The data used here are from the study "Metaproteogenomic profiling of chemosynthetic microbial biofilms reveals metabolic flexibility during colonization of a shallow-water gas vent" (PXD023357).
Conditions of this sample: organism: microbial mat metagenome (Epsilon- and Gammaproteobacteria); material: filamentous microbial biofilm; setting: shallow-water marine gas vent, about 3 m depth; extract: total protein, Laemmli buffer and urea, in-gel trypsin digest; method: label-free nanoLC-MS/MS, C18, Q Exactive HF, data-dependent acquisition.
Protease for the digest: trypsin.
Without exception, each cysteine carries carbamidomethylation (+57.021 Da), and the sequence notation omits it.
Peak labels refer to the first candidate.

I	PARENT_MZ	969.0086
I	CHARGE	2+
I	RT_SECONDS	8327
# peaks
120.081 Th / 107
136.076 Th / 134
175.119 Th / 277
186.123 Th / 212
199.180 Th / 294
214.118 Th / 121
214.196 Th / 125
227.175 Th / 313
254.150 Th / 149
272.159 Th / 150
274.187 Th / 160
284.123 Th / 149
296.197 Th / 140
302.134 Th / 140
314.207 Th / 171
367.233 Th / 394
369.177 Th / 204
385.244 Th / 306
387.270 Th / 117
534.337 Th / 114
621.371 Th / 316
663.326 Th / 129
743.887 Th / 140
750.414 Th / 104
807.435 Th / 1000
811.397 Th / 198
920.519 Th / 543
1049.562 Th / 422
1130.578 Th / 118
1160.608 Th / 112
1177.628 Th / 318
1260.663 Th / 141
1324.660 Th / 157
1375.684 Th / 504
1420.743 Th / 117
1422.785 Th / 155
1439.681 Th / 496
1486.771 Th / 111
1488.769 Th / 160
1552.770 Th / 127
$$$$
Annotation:
  120.08 Imm-F
  175.12 y1
  199.18 a2
  227.18 b2
  254.15 int LSA-H2O
  272.16 int LSA
  274.19 y2
  296.20 b3-H2O
  314.21 b3
  367.23 b4-H2O
  385.24 b4
  387.27 y3
  534.34 y4
  621.37 y5
  750.41 y6
  807.44 y7
  920.52 y8
  1049.56 y9
  1130.58 b10
  1177.63 y10
  1260.66 y11-CH4SO
  1324.66 y11
  1375.68 y12-CH4SO
  1439.68 y12
  1488.77 y13-CH4SO
  1552.77 y13
Match: LLSAIDM[+15.9949]QEIGESFIVR
Assignment confidence: high
Not ruled out: none
Modifications: oxidation on M7
Molecular formula: C85H141N21O28S
Error: +2.6 ppm
Explained intensity: 78%
Bonds covered: 15 of 16
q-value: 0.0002
Neutral mass: 1936.003 Da
Residues whose order the peaks leave open: none